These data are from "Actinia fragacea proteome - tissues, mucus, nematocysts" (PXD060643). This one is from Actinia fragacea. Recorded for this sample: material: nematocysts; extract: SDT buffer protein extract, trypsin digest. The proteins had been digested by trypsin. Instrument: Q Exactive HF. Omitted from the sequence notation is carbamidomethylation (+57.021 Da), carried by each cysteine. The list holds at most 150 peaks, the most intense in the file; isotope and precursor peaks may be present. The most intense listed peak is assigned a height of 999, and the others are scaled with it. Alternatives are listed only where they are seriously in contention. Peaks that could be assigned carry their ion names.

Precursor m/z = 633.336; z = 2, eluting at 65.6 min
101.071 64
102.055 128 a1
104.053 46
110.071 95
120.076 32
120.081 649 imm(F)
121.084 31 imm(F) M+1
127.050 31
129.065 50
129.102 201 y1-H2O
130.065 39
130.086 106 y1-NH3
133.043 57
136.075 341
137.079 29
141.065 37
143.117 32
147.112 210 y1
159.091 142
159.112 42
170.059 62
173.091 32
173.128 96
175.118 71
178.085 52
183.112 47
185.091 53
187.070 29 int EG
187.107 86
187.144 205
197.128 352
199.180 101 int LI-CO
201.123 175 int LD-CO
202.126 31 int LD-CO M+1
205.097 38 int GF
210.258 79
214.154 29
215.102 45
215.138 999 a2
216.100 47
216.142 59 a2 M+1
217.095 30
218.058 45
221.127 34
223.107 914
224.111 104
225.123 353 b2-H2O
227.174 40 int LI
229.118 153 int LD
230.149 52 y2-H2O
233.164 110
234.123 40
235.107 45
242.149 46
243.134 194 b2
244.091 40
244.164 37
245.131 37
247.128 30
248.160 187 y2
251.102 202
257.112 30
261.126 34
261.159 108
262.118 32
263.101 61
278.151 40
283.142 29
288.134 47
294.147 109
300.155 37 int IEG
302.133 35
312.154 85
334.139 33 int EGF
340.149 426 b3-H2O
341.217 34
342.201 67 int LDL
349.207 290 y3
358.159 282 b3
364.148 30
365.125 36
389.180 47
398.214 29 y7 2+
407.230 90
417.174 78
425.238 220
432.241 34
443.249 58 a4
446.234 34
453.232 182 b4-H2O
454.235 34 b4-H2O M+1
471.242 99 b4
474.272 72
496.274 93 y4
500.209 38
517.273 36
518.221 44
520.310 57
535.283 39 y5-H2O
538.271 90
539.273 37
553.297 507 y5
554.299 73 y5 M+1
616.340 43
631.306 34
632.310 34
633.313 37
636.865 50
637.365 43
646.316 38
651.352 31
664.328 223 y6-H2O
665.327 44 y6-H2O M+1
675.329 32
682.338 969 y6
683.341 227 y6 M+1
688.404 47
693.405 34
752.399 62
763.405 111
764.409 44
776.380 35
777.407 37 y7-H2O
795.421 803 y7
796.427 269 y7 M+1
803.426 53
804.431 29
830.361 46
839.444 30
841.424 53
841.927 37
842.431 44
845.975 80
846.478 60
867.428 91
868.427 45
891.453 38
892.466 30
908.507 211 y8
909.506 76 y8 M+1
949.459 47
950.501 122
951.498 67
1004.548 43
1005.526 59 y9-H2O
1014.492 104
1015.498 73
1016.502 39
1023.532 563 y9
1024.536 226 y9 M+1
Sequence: ELDLIEGFTTK
Chance of being right: 99%
Modified residues: none
Molecular formula: C57H92N12O20
Explained intensity: 57%
Bonds covered: 9 of 10
Source protein: palmitoyl-protein hydrolase (LOC116296790, A0A6P8HWG0)
Precursor neutral mass: 1264.657 Da
Residues the ladder does not order: E1-L2